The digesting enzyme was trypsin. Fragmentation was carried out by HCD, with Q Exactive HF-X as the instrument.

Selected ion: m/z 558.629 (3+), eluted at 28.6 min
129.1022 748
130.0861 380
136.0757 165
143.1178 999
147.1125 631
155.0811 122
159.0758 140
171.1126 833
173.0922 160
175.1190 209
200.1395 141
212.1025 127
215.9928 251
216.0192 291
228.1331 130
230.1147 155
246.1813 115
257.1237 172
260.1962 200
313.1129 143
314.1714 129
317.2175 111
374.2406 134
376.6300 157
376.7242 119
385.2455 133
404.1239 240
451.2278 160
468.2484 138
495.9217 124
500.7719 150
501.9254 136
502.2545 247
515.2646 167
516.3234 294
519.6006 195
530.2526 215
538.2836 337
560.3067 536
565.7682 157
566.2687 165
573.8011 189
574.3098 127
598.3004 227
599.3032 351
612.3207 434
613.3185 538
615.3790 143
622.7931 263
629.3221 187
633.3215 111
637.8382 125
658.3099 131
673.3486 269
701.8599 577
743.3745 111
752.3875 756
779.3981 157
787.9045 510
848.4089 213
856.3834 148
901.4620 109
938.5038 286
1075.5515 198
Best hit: VATGAQAHGEHVAANIK, 0.99
Chemical formula: C71H116N24O23
Calculated monoisotopic mass: 1672.8645 Da
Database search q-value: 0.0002
Measured neutral mass: 1672.865 Da
Order taken from the database: G9-E10
Labelled peaks: y1-18 at 129.10 | y1-17 at 130.09 | a2 at 143.12 | y1 at 147.11 | AT-18 internal at 155.08 | TG internal at 159.08 | b2 at 171.11 | AT internal at 173.09 | NI-28 internal at 200.14 | ATG-18 internal at 212.10 | NI internal at 228.13 | ATG internal at 230.11 | GAQ internal at 257.12 | y2 at 260.20 | y3 at 374.24 | y7(2+) at 376.72 | y15(3+) at 501.93 | y5 at 516.32 | b11(2+) at 530.25 | y10(2+) at 538.28 | y11(2+) at 573.80 | b7 at 599.30 | y6 at 615.38 | y12-17(2+) at 629.32 | y12(2+) at 637.84 | y13(2+) at 673.35 | y14(2+) at 701.86 | y15-18(2+) at 743.37 | y15(2+) at 752.39 | y16-17(2+) at 779.40 | y16(2+) at 787.90 | y9 at 938.50 | y10 at 1075.55